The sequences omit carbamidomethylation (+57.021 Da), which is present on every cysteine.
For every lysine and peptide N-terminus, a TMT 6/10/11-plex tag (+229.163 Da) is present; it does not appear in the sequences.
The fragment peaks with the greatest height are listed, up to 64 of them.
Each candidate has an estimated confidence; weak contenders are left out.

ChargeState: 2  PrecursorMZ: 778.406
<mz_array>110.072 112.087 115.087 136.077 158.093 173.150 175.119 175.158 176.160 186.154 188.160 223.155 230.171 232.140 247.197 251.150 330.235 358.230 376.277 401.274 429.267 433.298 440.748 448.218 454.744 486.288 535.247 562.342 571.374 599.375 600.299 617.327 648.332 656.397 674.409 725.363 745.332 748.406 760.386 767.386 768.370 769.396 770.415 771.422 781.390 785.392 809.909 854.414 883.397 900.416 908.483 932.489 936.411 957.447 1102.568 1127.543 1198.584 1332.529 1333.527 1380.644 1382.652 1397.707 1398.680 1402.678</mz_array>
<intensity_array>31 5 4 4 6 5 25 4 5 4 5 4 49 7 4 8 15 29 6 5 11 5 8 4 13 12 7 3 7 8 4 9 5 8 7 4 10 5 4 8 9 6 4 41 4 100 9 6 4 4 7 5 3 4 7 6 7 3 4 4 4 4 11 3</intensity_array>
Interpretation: QAGLGN(deam)HLSGSER
Conf.: confident
Chemical formula: C61[13C]4H107N20[15N]O23; Theoretical neutral mass: 1554.7953 Da; Bond coverage: 10 of 12; Source protein: Transforming growth factor-beta-induced protein ig-h3 (TGFBI, Q15582); Protein positions: 397-409; Precursor neutral mass: 1554.797 Da; Stretches of unproven order: G10-E12
Assigned peaks:
110.072	immonium H
112.087	immonium R-NH3
158.093	y1-NH3+
175.119	y1+
223.155	internal HL-CO
230.171	cleaved tag
251.150	internal HL
330.235	a1+
358.230	b1+
401.274	a2+
429.267	b2+
448.218	y4+
454.744	b7++
486.288	b3+
535.247	y5+
571.374	a4+
599.375	b4+
648.332	y6+
656.397	b5+
767.386	y7-H2O+
768.370	y7-NH3+
769.396	precursor-H2O++
771.422	b6+
785.392	y7+
883.397	y8-NH3+
900.416	y8+
908.483	b7+
957.447	y9+
1127.543	y11+
1198.584	y12+

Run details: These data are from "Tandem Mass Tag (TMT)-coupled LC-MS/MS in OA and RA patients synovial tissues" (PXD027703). The material is from Homo sapiens. The sample: run type: fraction series; material: synovial tissue; mixed groups: rheumatoid arthritis pools and osteoarthritis pools; extract: high pH reversed-phase peptide fraction. Protease: trypsin. Mass spectrometer Q Exactive, fragmentation HCD.